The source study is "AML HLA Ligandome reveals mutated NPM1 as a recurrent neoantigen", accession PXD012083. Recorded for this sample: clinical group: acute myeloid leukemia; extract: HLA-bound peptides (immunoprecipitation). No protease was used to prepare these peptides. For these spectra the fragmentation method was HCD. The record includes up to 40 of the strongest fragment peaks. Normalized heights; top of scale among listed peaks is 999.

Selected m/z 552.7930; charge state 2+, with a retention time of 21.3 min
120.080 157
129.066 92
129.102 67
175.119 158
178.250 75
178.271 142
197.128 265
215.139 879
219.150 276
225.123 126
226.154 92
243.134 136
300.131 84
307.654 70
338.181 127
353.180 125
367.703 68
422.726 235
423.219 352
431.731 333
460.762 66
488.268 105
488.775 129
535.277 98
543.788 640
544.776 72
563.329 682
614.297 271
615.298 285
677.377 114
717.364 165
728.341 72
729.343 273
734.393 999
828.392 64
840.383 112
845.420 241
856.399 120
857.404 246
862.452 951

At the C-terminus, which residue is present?
Arginine (R)

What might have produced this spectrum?
EIQGNPKYR (prob. 0.99)

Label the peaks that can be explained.
y1+ at 175.119 | a2+ at 215.139 | b2-H2O+ at 225.123 | internal-PK at 226.154 | b2+ at 243.134 | internal-QGN at 300.131 | y2+ at 338.181 | b3-H2O+ at 353.180 | y6++ at 367.703 | y7-NH3++ at 423.219 | y7++ at 431.731 | y8++ at 488.268 | y8++ iso1 at 488.775 | precursor-H2O++ at 543.788 | y4+ at 563.329 | y5+ at 677.377 | y6-NH3+ at 717.364 | y6+ at 734.393 | y7-NH3+ at 845.420 | y7+ at 862.452

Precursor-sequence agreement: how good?
Calc. m/z 552.7935, error -0.8 ppm.